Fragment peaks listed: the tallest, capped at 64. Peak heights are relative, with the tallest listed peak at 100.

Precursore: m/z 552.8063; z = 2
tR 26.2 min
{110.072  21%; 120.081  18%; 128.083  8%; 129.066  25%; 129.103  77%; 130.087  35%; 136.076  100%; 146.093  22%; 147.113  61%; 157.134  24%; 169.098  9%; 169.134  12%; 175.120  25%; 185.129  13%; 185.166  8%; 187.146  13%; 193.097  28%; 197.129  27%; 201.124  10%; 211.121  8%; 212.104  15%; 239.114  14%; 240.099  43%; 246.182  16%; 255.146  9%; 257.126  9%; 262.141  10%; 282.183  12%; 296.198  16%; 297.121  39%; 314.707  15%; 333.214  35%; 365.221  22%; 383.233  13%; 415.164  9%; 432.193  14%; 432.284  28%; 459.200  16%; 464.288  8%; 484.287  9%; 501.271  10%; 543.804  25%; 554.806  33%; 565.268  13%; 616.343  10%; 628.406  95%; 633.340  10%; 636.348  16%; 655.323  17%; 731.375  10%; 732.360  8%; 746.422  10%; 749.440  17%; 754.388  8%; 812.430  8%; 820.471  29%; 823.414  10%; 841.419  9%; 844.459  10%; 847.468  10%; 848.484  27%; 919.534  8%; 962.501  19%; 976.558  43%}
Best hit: QQGYPVVSVK (confidence 99%)
Chemical formula: C50H81N13O15; Theoretical neutral mass: 1103.5975 Da; Precursor error: +0.5 ppm; Matched intensity: 58%; Bond coverage: 7 of 9
Annotated peaks: 129.10 y1-H2O, 130.09 y1-NH3, 136.08 Imm-Y, 147.11 y1, 169.13 int. PV-CO, 197.13 int. PV, 239.11 b2-H2O, 240.10 b2-NH3, 246.18 y2, 257.13 b2, 296.20 int. PVV, 297.12 b3-NH3, 314.71 y6++, 333.21 y3, 383.23 int. PVVS, 432.28 y4, 459.20 b4-H2O, 543.80 p-H2O++, 628.41 y6, 655.32 b6-H2O, 754.39 b7-H2O, 841.42 b8-H2O, 848.48 y8, 976.56 y9

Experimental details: Proteins were digested with trypsin. Which fragmentation method? HCD.